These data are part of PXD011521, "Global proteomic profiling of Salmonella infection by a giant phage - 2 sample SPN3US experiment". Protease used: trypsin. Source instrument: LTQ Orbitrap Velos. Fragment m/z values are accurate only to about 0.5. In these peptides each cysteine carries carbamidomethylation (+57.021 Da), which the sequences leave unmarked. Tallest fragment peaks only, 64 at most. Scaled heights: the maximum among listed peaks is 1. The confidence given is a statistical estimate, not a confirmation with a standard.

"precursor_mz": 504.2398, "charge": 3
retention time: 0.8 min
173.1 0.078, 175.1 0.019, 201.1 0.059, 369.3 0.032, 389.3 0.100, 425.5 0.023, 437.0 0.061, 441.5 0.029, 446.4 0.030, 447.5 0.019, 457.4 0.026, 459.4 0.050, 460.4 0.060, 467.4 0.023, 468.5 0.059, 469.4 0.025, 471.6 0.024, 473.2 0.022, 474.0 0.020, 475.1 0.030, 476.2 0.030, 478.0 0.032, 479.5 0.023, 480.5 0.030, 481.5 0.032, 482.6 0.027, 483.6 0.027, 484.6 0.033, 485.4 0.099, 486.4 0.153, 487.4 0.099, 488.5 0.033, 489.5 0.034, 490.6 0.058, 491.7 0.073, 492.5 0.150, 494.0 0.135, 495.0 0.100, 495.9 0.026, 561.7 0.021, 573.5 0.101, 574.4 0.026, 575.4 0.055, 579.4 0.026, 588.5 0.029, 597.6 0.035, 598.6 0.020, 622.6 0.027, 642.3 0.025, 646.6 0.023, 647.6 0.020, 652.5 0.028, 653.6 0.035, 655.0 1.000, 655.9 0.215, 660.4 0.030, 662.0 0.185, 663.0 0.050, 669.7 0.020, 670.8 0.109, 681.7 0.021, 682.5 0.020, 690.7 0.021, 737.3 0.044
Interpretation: GIFSNTNDSADTLR
Estimated confidence: 99%
Modified residues: none
Elemental formula: C62H99N19O25
Explained intensity: 14%
Cleavages seen: 3 of 13
Stretches of unproven order: G1-I2, F3-S9, A10-D11, T12-R14
Explained peaks:
173.1 0.078 <unknown>, 175.1 0.019 <unknown>, 201.1 0.059 <unknown>, 369.3 0.032 <unknown>, 389.3 0.100 <y_3>, 425.5 0.023 <unknown>, 437.0 0.061 <unknown>, 441.5 0.029 <unknown>, 446.4 0.030 <unknown>, 447.5 0.019 <unknown>, 457.4 0.026 <unknown>, 459.4 0.050 <unknown>, 460.4 0.060 <unknown>, 467.4 0.023 <unknown>, 468.5 0.059 <unknown>, 469.4 0.025 <unknown>, 471.6 0.024 <unknown>, 473.2 0.022 <unknown>, 474.0 0.020 <unknown>, 475.1 0.030 <unknown>, 476.2 0.030 <unknown>, 478.0 0.032 <unknown>, 479.5 0.023 <unknown>, 480.5 0.030 <unknown>, 481.5 0.032 <unknown>, 482.6 0.027 <unknown>, 483.6 0.027 <unknown>, 484.6 0.033 <unknown>, 485.4 0.099 <unknown>, 486.4 0.153 <y_4-H2O>, 487.4 0.099 <unknown>, 488.5 0.033 <unknown>, 489.5 0.034 <unknown>, 490.6 0.058 <unknown>, 491.7 0.073 <unknown>, 492.5 0.150 <unknown>, 494.0 0.135 <unknown>, 495.0 0.100 <unknown>, 495.9 0.026 <unknown>, 561.7 0.021 <unknown>, 573.5 0.101 <unknown>, 574.4 0.026 <unknown>, 575.4 0.055 <y_5>, 579.4 0.026 <unknown>, 588.5 0.029 <unknown>, 597.6 0.035 <unknown>, 598.6 0.020 <unknown>, 622.6 0.027 <unknown>, 642.3 0.025 <unknown>, 646.6 0.023 <unknown>, 647.6 0.020 <unknown>, 652.5 0.028 <unknown>, 653.6 0.035 <unknown>, 655.0 1.000 <unknown>, 655.9 0.215 <unknown>, 660.4 0.030 <unknown>, 662.0 0.185 <y_12-H2O^2+>, 663.0 0.050 <unknown>, 669.7 0.020 <unknown>, 670.8 0.109 <y_12^2+>, 681.7 0.021 <unknown>, 682.5 0.020 <unknown>, 690.7 0.021 <unknown>, 737.3 0.044 <unknown>